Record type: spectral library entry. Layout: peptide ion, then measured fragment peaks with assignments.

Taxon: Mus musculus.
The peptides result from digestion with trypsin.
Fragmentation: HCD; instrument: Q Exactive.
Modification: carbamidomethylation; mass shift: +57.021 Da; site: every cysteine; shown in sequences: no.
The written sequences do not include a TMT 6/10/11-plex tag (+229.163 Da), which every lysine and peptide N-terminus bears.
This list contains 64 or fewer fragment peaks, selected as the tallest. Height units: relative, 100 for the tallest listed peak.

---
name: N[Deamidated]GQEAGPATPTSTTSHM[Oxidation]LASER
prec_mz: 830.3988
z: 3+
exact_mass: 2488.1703
mass: [110.072, 116.071, 141.102, 143.082, 155.082, 158.118, 169.097, 171.077, 171.113, 173.092, 175.119, 181.097, 188.129, 199.108, 226.119, 230.170, 252.135, 268.129, 270.145, 309.156, 330.164, 342.680, 345.197, 365.683, 385.187, 391.195, 394.194, 402.220, 419.246, 442.720, 462.230, 477.283, 502.285, 528.764, 530.277, 534.340, 575.271, 575.312, 631.327, 641.803, 658.355, 659.318, 685.342, 702.364, 712.344, 730.357, 769.367, 773.942, 774.444, 782.949, 787.379, 795.412, 882.443, 885.438, 927.474, 955.470, 983.491, 1028.522, 1038.508, 1056.516, 1084.534, 1171.568, 1369.679, 1432.667]
relInt: [15, 12, 10, 4, 16, 19, 16, 5, 10, 17, 22, 5, 14, 5, 13, 14, 5, 5, 12, 5, 5, 5, 11, 15, 5, 5, 12, 4, 5, 3, 5, 4, 4, 5, 27, 11, 4, 24, 19, 3, 29, 70, 10, 10, 10, 46, 20, 4, 4, 10, 100, 10, 19, 4, 13, 26, 14, 4, 6, 18, 6, 13, 29, 4]
assignment: ["Imm-H", null, "internal PA-CO", null, "internal GP", null, "internal PA", null, "internal TP-CO", "internal AT", "y1", "internal TP-H2O", null, "internal TP", "internal AGP", "cleaved tag", "internal PAT-H2O", null, "internal PAT", null, null, null, "b1", null, "b2-NH3", "y3", null, "b2", null, null, "y4", null, "a3", null, "b3", null, "internal PTSTTS", "y5", "a4", null, "y6-CH4SO", "b4", null, "a5", "b5-H2O", "b5", "b6-H2O", null, null, null, "b6", "y7-CH4SO", "y8-CH4SO", null, "a8", "b8", "y9-CH4SO", "a9", "b9-H2O", "b9", "y10-CH4SO", "y11-CH4SO", "y13-CH4SO", null]
Certainty: highly likely, 90%
Lower-ranked matches: N[Deamidated]GQEAGPATP[Oxidation]TSTTSHMLASER (less likely, 5%)

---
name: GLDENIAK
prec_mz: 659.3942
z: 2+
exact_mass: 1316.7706
mass: [100.097, 100.104, 110.072, 120.081, 158.118, 173.150, 175.119, 176.160, 186.076, 186.153, 188.128, 188.160, 216.123, 229.167, 230.170, 247.197, 248.181, 259.197, 287.192, 313.244, 331.255, 357.177, 358.229, 359.250, 372.281, 375.273, 376.276, 400.277, 417.302, 418.287, 430.245, 433.298, 443.319, 447.313, 457.297, 515.303, 560.398, 616.351, 644.346, 650.387, 650.884, 657.415, 661.371, 668.373, 674.441, 713.367, 730.392, 758.389, 785.468, 803.484, 843.479, 871.473, 918.511, 942.509, 960.522, 1032.593, 1088.612, 1142.634, 1143.637, 1144.639, 1145.637, 1159.650, 1160.654, 1162.660]
relInt: [1, 3, 4, 3, 6, 6, 5, 7, 1, 11, 3, 12, 4, 3, 100, 1, 3, 9, 29, 2, 5, 1, 1, 1, 17, 1, 49, 19, 5, 3, 3, 2, 5, 42, 1, 83, 11, 6, 18, 3, 7, 4, 3, 1, 14, 3, 7, 40, 7, 19, 15, 21, 9, 12, 5, 1, 6, 4, 6, 6, 6, 10, 20, 25]
assignment: [null, null, null, null, null, null, null, null, null, null, null, null, null, null, "cleaved tag", null, null, "a1", "b1", null, null, "internal ENI", null, "y1-NH3", "a2", null, "y1", "b2", null, null, null, null, null, "y2", null, "b3", "y3", "a4", "b4", "precursor-H2O++", "precursor-NH3++", "y4-NH3", null, null, "y4", null, "a5", "b5", "y5-H2O", "y5", "a6", "b6", "y6", "b7", null, null, null, null, null, null, null, null, null, null]
Certainty: almost certain, 99%

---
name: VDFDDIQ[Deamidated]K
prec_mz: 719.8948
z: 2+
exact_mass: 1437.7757
mass: [100.103, 120.081, 158.136, 173.149, 175.119, 175.156, 176.160, 181.061, 186.153, 188.160, 201.123, 229.119, 229.166, 230.170, 235.107, 248.180, 301.243, 313.243, 328.151, 329.238, 346.265, 372.281, 375.272, 376.275, 378.129, 444.265, 463.308, 473.328, 487.308, 490.253, 493.156, 505.318, 562.376, 563.338, 591.333, 603.336, 609.344, 618.401, 663.424, 706.360, 710.889, 711.390, 724.370, 733.428, 821.386, 833.391, 848.455, 934.472, 946.473, 947.477, 995.525, 1017.514, 1063.514, 1081.522, 1110.552, 1210.624, 1263.637, 1266.643, 1280.659, 1281.655, 1282.658]
relInt: [2, 2, 2, 4, 2, 2, 6, 2, 5, 8, 3, 1, 1, 100, 2, 1, 19, 2, 2, 18, 3, 1, 1, 41, 2, 47, 25, 4, 3, 4, 2, 13, 6, 2, 4, 2, 1, 30, 3, 20, 2, 2, 2, 15, 38, 11, 4, 5, 2, 2, 7, 2, 6, 3, 6, 2, 3, 2, 3, 9, 10]
assignment: [null, "Imm-F", null, null, null, null, null, null, null, null, "internal DI-CO", "internal DI", null, "cleaved tag", null, null, "a1", null, null, "b1", null, null, null, "y1", "internal DFD", "b2", null, null, "y2-H2O", null, "internal DFDD", "y2", null, "a3", "b3", null, null, "y3", null, "b4", "precursor-H2O++", "precursor-H2O++ M+1", null, "y4", "b5", null, "y5", "b6", null, null, "y6", null, "b7", null, "y7", null, null, null, null, null, null]
Certainty: almost certain, 99%

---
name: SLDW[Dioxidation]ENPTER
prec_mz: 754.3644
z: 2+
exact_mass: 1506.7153
mass: [147.563, 154.045, 158.092, 175.119, 176.160, 197.289, 199.096, 200.957, 222.274, 230.170, 265.694, 284.553, 304.468, 306.601, 309.894, 317.203, 352.161, 360.150, 369.082, 376.276, 395.272, 427.117, 428.109, 430.289, 441.210, 447.312, 484.632, 485.236, 502.261, 503.268, 526.681, 529.211, 539.672, 544.214, 545.314, 547.673, 548.185, 562.338, 566.163, 574.678, 577.015, 579.159, 587.169, 587.666, 596.179, 597.174, 616.304, 749.435, 763.380, 787.151, 825.246, 864.429, 892.425, 946.389, 963.413, 1006.467, 1222.163, 1352.608, 1353.599, 1416.520, 1484.814]
relInt: [4, 4, 6, 28, 4, 3, 3, 3, 3, 22, 3, 4, 3, 3, 3, 16, 3, 4, 3, 7, 4, 18, 4, 4, 4, 4, 11, 7, 4, 4, 21, 19, 26, 7, 20, 5, 56, 5, 14, 27, 4, 4, 6, 17, 100, 6, 16, 4, 5, 4, 4, 8, 5, 8, 16, 14, 4, 4, 7, 4, 4]
assignment: [null, null, "y1-NH3", "y1", null, null, null, null, null, "cleaved tag", null, null, null, null, null, "b1", null, null, null, null, null, null, null, "b2", null, null, null, "y4-NH3", "y4", null, null, null, null, null, "b3", null, null, null, null, null, null, null, null, null, null, null, "y5", null, "b4", null, null, "a5", "b5", "y7-NH3", "y7", "b6", null, null, null, null, null]
Certainty: highly likely, 90%

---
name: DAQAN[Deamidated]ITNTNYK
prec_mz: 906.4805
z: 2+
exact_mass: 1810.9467
mass: [100.097, 173.150, 175.156, 176.159, 186.153, 188.159, 229.166, 230.170, 247.197, 248.181, 273.212, 313.243, 345.197, 376.275, 388.239, 416.234, 433.260, 459.312, 462.212, 480.265, 490.318, 508.260, 516.296, 523.312, 539.339, 544.292, 560.207, 561.356, 577.236, 587.332, 609.308, 615.329, 618.376, 633.341, 633.411, 637.302, 653.380, 658.370, 730.356, 738.348, 747.417, 754.431, 766.344, 796.421, 809.408, 817.918, 818.464, 841.402, 843.439, 865.414, 897.443, 897.958, 947.498, 969.520, 994.456, 1046.566, 1065.481, 1082.603, 1194.536, 1197.625, 1268.661, 1468.723, 1654.784, 1657.776]
relInt: [2, 6, 3, 6, 5, 11, 2, 100, 4, 6, 20, 4, 70, 45, 10, 21, 9, 14, 3, 10, 10, 9, 12, 4, 11, 38, 8, 4, 6, 5, 9, 16, 23, 7, 9, 19, 11, 2, 62, 9, 8, 8, 25, 7, 16, 7, 11, 4, 10, 11, 3, 7, 6, 12, 14, 4, 7, 18, 4, 6, 5, 2, 4, 4]
assignment: [null, null, null, null, null, null, null, "cleaved tag", null, null, null, null, "b1", "y1", "a2", "b2", null, null, null, null, null, null, "a3", null, "y2", "b3", null, null, null, "a4", null, "b4", null, null, null, null, "y3", null, "b5", null, null, "y4", null, null, null, null, null, null, "b6", null, null, "precursor-NH3++", null, "y6", null, null, null, "y7", null, "y8", "y9", null, null, null]
Certainty: almost certain, 99%